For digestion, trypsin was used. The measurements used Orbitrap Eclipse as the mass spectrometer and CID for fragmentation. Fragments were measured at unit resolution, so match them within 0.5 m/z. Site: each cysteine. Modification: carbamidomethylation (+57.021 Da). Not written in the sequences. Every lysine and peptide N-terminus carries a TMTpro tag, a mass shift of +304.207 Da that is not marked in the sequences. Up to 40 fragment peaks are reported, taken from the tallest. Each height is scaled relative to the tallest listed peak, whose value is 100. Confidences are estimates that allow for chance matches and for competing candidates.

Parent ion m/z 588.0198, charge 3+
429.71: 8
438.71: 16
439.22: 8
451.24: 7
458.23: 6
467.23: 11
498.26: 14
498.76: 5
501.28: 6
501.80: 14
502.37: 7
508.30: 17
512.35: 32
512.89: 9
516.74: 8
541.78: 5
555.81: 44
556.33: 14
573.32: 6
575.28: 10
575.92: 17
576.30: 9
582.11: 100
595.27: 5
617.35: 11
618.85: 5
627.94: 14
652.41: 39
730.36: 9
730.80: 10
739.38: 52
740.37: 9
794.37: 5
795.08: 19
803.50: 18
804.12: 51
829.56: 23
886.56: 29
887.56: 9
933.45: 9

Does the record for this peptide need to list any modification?
The answer is no.

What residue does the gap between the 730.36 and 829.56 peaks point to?
Observed 99.20, residue mass 99.07, matched to valine (V).

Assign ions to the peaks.
y6-H2O++ = 429.71; y6++ = 438.71; y1+ = 451.24; y7-H2O++ = 458.23; y7++ = 467.23; b2-NH3+ = 501.28; y2+ = 508.30; b7++ = 512.35; y8++ = 516.74; b8++ = 555.81; y9++ = 573.32; b9-H2O++ = 575.28; parent-H2O+++ = 582.11; y3+ = 595.27; b3+ = 617.35; b10-H2O++ = 618.85; b10++ = 627.94; y4+ = 652.41; b4+ = 730.36; y5+ = 739.38; y5+ iso1 = 740.37; b5+ = 829.56; b6+ = 886.56; b6+ iso1 = 887.56; y7+ = 933.45

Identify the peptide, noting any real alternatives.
{"NVVLVGHSGSGK": "almost certain, 99%"}

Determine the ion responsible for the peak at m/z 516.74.
m/z 516.74 corresponds to y8++, i.e. the last 8 residues (VGHSGSGK), charge 2+.